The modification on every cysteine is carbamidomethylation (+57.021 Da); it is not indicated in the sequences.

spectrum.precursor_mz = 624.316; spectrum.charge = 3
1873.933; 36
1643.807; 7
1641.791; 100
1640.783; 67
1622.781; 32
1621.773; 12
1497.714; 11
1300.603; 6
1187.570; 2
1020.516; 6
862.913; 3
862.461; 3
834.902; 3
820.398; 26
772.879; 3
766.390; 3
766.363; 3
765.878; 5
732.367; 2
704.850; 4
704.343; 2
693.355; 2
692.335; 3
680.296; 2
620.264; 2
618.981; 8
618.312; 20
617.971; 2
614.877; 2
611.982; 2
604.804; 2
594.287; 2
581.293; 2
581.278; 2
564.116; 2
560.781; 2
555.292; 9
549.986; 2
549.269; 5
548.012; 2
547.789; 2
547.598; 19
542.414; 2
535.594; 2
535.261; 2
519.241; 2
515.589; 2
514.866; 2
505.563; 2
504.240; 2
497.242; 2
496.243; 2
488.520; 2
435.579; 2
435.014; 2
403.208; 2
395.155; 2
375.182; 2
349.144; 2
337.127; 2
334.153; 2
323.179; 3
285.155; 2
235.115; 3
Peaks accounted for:
1641.791,y15
618.312,precursor-H2O 3+
555.292,y5
1020.516,y10
765.878,b14 2+
692.335,y6
772.879,y14 2+
862.913,b16 2+
862.461,y8
496.243,b9-H2O 2+
285.155,int NIG
375.182,y7 2+
704.343,y13 2+
581.293,b11-H2O 2+
Suggested sequence: TKPHCNIGTIGHVDHGK 99%
Modified residues: only the fixed ones
Formula: C79H127N27O24S
Matched intensity: 34%
Protein: Elongation factor Tu (tufA, Q99QM0)
Location: 9-25
Organism: Caulobacter vibrioides
Measured neutral mass: 1869.926 Da
Residues whose order the peaks leave open: T1-K2, C5-I7, G8-T9, V13-D14, H15-G16

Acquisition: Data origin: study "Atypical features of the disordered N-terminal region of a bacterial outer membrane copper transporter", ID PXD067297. The sample was taken from Caulobacter vibrioides NA1000. Caulobacter vibrioides strains with mutated or truncated PcoB (outer membrane copper transporter) and PcoA were compared by proteomics of periplasmic/outer membrane fractions. The study asks how the PcoB N-terminal domain affects PcoA and PcoB abundance and stability. Digestion enzyme: trypsin. Data were collected on timsTOF Pro.